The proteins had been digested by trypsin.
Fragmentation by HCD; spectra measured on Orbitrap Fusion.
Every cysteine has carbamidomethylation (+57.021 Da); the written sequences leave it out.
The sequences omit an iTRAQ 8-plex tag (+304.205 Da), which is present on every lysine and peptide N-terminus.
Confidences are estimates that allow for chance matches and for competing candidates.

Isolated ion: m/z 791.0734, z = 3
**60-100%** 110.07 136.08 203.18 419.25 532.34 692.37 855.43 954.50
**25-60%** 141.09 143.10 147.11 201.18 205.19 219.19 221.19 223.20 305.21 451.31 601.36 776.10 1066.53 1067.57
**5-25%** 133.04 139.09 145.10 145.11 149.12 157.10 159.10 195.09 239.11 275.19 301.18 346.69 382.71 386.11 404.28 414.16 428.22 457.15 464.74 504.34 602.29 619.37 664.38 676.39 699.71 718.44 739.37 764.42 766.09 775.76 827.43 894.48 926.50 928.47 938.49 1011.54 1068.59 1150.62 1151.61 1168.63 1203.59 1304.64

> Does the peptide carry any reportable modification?
No reportable modification.

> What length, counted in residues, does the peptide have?
Number of residues: 15.

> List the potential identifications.
NICYVITHGDAKDQE - secure, 99%

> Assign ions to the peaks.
{"110.07": "Imm-H", "133.04": "Imm-C(cam)", "136.08": "Imm-Y", "195.09": "int(HG)", "239.11": "int(TH)", "419.25": "b1", "504.34": "a2", "532.34": "b2", "602.29": "y8(2+)", "619.37": "int(DAK)", "664.38": "a3", "676.39": "int(KDQ)", "692.37": "b3", "739.37": "b10(2+)", "827.43": "a4", "855.43": "b4", "894.48": "y5", "926.50": "a5", "954.50": "b5", "1066.53": "y7", "1067.57": "b6", "1150.62": "b7-H2O", "1151.61": "b7-NH3", "1168.63": "b7", "1203.59": "y8", "1304.64": "y9"}